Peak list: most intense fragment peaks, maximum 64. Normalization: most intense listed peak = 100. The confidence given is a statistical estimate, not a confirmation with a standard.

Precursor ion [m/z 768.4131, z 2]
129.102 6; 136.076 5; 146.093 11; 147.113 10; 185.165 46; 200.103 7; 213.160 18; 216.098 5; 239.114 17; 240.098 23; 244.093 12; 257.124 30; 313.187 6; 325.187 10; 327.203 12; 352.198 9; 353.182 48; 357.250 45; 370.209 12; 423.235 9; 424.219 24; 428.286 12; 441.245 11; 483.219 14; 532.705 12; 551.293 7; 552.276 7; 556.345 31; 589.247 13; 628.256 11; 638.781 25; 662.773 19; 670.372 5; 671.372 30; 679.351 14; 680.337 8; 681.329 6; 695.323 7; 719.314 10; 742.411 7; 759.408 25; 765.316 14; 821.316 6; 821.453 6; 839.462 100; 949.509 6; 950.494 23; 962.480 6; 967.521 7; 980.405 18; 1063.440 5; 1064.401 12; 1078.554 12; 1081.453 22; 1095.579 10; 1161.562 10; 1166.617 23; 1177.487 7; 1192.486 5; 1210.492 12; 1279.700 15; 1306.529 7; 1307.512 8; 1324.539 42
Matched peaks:
147.11,y1
357.25,y3
428.29,y4
556.35,y6
671.37,y7
742.41,y8
839.46,y9
967.52,y10
1095.58,y11
1166.62,y12
1279.70,y13
257.12,b2
370.21,b3
441.25,b4
129.10,y1-H2O
950.49,y10-NH3
1078.55,y11-NH3
239.11,b2-H2O
240.10,b2-NH3
352.20,b3-H2O
353.18,b3-NH3
423.24,b4-H2O
424.22,b4-NH3
551.29,b5-H2O
552.28,b5-NH3
679.35,b6-H2O
680.34,b6-NH3
1161.56,b12-H2O
759.41,p-H2O++
200.10,internal AQ
244.09,internal AN(deam)G
313.19,internal QLA
483.22,internal PAN(deam)GAA
Ranking:
1. QQLAQQPAN(deam)GAAPLK, probability 99%
Modifications: deamidation on N9 | Elemental formula: C66H110N20O22 | Monoisotopic mass: 1534.8104 Da | Mass error: +0.8 ppm | Matched intensity: 61% | Bond coverage: 11 of 14 | Protein match: 28S rRNA (cytosine-C(5))-methyltransferase (Nop2, Q922K7) | Protein's organism: Mus musculus | Observed mass: 1534.812 Da

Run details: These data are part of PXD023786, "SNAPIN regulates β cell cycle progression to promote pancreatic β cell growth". Sample origin: Mus musculus. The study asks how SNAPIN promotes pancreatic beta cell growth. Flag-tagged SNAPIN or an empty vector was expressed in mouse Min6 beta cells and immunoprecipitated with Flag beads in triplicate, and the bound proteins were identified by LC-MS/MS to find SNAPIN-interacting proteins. Sample details: strain: Min6; material: pancreatic beta cell line cells; treatment: anti-Flag pull-down; extract: Flag immunoprecipitation eluate. Digestion: trypsin. Acquisition details: instrument Orbitrap Fusion Lumos, fragmentation HCD.